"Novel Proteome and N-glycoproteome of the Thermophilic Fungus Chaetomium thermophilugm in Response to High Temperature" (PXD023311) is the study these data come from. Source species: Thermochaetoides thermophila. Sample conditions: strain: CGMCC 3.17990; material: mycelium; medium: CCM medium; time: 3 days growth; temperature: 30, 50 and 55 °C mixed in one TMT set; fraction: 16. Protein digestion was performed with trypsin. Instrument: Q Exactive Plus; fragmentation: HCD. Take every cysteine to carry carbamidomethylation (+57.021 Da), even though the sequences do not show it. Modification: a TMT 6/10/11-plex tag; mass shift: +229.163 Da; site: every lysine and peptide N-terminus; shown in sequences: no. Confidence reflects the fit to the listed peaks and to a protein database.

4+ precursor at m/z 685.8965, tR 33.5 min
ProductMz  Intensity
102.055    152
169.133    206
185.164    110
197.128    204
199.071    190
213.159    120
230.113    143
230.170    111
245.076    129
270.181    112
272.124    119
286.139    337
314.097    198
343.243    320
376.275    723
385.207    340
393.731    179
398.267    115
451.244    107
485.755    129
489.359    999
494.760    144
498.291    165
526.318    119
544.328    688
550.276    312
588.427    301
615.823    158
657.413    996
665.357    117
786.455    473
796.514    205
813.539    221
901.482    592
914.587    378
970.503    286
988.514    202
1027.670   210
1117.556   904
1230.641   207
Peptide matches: {"VGGTIEDSELVDGLVLTQPVIK": "99%"}
Molecular formula: C117[13C]8H212N26[15N]2O39 | Precursor mass error: -3.9 ppm | Share of listed intensity explained: 85% | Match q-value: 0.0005 | Organism: Chaetomium thermophilum | Neutral mass: 2739.557 Da | Stretches of unproven order: V1-T4, V11-V15
What each peak is:
| m/z | ion |
|---|---|
| 102.06 | imm E |
| 169.13 | int. PV-CO |
| 185.16 | int. LV-CO |
| 197.13 | int. PV |
| 213.16 | int. LV |
| 230.11 | int. TQ |
| 230.17 | intact tag |
| 245.08 | int. ED |
| 270.18 | int. GLV |
| 272.12 | int. VDG |
| 286.14 | int. DGL |
| 343.24 | y(4)++ |
| 376.28 | y(1)+ |
| 385.21 | int. LVDG |
| 489.36 | y(2)+ |
| 526.32 | b(4)-H2O+ |
| 544.33 | b(4)+ |
| 588.43 | y(3)+ |
| 657.41 | b(5)+ |
| 786.46 | b(6)+ |
| 796.51 | y(5)-NH3+ |
| 813.54 | y(5)+ |
| 901.48 | b(7)+ |
| 914.59 | y(6)+ |
| 970.50 | b(8)-H2O+ |
| 988.51 | b(8)+ |
| 1027.67 | y(7)+ |
| 1117.56 | b(9)+ |
| 1230.64 | b(10)+ |